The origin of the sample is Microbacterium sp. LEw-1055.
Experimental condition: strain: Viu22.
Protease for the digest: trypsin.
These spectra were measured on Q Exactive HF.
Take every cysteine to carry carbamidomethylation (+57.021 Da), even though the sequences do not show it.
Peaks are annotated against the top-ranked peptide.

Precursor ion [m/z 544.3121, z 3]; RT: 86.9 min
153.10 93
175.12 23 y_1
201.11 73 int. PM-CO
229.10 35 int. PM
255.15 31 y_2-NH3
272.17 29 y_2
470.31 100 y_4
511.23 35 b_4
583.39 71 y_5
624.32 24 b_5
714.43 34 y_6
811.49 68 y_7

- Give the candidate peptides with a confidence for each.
  MLHELPVPMIVVPR
How sure: confident

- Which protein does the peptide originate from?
  Universal stress protein (NMQ05_14305, A0ACD4B3Q7, Microbacterium maritypicum), residues 273 to 286.

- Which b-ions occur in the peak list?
  b4 and b5.

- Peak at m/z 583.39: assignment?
  m/z 583.39 is due to y_5, that is, the last 5 residues (IVVPR), charge 1+.

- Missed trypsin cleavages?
  No missed cleavages.